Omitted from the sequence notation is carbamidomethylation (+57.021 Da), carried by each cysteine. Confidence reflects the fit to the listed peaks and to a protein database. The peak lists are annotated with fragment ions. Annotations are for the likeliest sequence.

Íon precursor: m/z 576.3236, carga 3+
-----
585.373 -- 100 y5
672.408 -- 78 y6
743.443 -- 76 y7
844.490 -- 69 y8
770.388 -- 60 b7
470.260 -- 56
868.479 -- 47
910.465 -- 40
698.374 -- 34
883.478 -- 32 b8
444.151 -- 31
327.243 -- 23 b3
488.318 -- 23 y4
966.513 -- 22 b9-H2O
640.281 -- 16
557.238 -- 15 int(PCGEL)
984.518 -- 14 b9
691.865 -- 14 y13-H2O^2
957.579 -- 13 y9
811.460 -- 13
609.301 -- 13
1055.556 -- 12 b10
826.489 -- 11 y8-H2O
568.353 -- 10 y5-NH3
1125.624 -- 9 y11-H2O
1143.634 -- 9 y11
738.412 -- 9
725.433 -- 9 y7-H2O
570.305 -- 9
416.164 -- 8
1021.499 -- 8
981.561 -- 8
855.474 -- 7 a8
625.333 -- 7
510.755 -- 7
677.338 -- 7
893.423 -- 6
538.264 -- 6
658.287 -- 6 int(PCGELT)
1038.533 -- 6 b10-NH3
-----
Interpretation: KVVPCGELTASPSLLR
Certainty: very high
Alternatives: none
PTMs: only the fixed ones
Calculated monoisotopic mass: 1725.9447 Da
Mass error: +2.4 ppm
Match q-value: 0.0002
From protein: Endoglucanase 8 (CEL1, Q9CAC1)
Residues: 361-376
Species: Arabidopsis thaliana
Order not shown by the fragments: K1-V3, P4-C5, G6-E7, S13-R16

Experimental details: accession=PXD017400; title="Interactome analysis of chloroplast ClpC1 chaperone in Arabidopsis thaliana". The sample was sourced from Arabidopsis thaliana. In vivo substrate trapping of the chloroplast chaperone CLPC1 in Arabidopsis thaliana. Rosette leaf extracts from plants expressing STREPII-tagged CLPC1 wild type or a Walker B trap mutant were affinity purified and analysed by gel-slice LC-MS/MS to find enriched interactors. Conditions of this sample: material: rosette leaf, StrepTactin affinity eluate. Protease used: trypsin. Mass spectrometer used: Q Exactive.